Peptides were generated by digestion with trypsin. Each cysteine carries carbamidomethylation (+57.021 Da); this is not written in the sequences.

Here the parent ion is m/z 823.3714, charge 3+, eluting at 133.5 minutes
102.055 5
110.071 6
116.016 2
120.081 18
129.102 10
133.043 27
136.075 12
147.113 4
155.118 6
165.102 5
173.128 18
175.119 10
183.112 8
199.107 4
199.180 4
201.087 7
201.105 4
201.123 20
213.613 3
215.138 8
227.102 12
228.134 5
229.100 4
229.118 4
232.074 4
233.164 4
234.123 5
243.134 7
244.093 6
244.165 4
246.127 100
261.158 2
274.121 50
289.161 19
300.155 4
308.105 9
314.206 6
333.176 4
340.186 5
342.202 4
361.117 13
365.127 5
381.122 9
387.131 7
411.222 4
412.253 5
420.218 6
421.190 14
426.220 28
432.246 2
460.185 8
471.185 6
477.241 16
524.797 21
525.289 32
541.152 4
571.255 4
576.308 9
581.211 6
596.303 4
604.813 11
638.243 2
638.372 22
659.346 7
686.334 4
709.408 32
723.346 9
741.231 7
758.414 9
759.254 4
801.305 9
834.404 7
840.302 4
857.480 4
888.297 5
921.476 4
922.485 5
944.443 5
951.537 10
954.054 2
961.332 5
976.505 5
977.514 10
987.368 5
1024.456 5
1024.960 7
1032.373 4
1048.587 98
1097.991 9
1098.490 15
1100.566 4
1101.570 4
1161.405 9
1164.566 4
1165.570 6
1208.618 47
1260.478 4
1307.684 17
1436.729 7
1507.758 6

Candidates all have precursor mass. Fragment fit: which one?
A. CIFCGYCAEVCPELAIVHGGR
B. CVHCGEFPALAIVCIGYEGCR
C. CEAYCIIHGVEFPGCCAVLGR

Answer A: CIFCGYCAEVCPELAIVHGGR. Compare the matched b and y ions: 27 for A, 2 for B and 2 for C.

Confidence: almost certain
Matched peaks: {"E immonium": 102.055, "H immonium": 110.071, "F immonium": 120.081, "a1": 133.043, "Y immonium": 136.075, "y1": 175.119, "internal PE-CO": 199.107, "internal AE": 201.087, "internal EV-CO": 201.123, "y4^2": 213.613, "internal EL-CO": 215.138, "internal PE": 227.102, "internal EV": 229.118, "internal CA": 232.074, "internal IF-CO": 233.164, "internal EL": 243.134, "a2": 246.127, "internal IF": 261.158, "b2": 274.121, "y3": 289.161, "internal AEV": 300.155, "internal FC": 308.105, "internal PEL": 340.186, "internal CAE": 361.117, "internal FCG": 365.127, "internal CGY": 381.122, "internal CPE": 387.131, "internal PELA": 411.222, "b3": 421.190, "y4": 426.220, "internal CAEV": 460.185, "y10^2": 524.797, "y5": 525.289, "internal CGYC": 541.152, "y11-NH3^2": 596.303, "y11^2": 604.813, "b5": 638.243, "y6": 638.372, "y7": 709.408, "b6": 801.305, "y15^2": 834.404, "y17^2": 944.443, "y9": 951.537, "b7": 961.332, "y18^2": 1024.456, "y18^2 iso1": 1024.960, "b8": 1032.373, "y10": 1048.587, "y19^2": 1097.991, "y19^2 iso1": 1098.490, "b9": 1161.405, "y11": 1208.618, "b10": 1260.478, "y12": 1307.684, "y13": 1436.729, "y14": 1507.758}